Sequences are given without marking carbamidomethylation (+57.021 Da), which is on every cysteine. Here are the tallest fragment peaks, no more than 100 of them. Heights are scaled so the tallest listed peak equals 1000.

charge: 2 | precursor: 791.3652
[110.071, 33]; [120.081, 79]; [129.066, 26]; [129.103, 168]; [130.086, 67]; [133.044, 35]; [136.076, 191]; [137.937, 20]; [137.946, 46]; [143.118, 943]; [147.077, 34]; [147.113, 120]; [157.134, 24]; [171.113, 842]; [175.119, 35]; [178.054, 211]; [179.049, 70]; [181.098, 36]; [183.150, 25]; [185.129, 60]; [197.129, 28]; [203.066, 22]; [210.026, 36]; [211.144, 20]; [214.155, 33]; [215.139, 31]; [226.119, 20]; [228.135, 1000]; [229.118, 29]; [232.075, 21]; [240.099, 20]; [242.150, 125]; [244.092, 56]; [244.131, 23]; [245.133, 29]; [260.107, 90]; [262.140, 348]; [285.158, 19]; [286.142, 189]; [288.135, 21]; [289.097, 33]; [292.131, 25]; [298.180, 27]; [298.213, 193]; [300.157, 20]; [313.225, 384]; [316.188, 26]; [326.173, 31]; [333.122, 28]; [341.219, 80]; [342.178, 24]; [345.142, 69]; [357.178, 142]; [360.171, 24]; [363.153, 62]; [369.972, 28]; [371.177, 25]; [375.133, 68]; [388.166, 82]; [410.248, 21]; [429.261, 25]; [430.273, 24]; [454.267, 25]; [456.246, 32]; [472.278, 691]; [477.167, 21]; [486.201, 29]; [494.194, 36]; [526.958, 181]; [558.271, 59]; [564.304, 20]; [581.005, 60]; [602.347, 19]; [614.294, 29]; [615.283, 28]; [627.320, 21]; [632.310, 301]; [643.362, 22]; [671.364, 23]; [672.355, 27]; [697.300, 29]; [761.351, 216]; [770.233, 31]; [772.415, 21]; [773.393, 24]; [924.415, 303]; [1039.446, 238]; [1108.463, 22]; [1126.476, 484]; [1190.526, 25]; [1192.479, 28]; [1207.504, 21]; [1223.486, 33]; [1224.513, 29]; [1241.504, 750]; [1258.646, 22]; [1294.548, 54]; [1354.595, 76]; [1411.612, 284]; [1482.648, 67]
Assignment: VAGLDSDYECPIDK
Assignment confidence: 0.99
Also possible: nothing close
PTMs: only the fixed ones
Molecular formula: C67H104N16O26S
Calculated mass: 1580.7028 Da
Share of listed intensity explained: 77%
Cleavages seen: 13 of 13
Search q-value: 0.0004
Measured neutral mass: 1580.716 Da
Fragment assignments: [(129.066, "internal-AG"), (129.103, "y1-H2O"), (130.086, "y1-NH3"), (133.044, "Imm-C(cam)"), (136.076, "Imm-Y"), (143.118, "a2"), (147.113, "y1"), (171.113, "b2"), (183.150, "internal-PI-CO"), (203.066, "internal-DS"), (211.144, "internal-PI"), (228.135, "b3"), (229.118, "internal-LD"), (242.150, "internal-AGL"), (244.131, "y2-H2O"), (262.140, "y2"), (286.142, "internal-GLD"), (313.225, "a4"), (326.173, "internal-PID"), (341.219, "b4"), (357.178, "internal-AGLD"), (371.177, "internal-CPI"), (454.267, "y4-H2O"), (456.246, "b5"), (472.278, "y4"), (486.201, "internal-CPID"), (614.294, "y5-H2O"), (615.283, "y5-NH3"), (632.310, "y5"), (697.300, "y12-H2O^2+"), (761.351, "y6"), (924.415, "y7"), (1039.446, "y8"), (1108.463, "y9-H2O"), (1126.476, "y9"), (1207.504, "b11"), (1223.486, "y10-H2O"), (1241.504, "y10"), (1354.595, "y11"), (1411.612, "y12"), (1482.648, "y13")]

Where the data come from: Sampled organism(s): Nematostella vectensis. Sample conditions: material: whole polyps (3 females pooled); strain: North Carolina population; treatment: control (20 °C, normal conditions). Digest: trypsin. Instrument and fragmentation method: Q Exactive, HCD.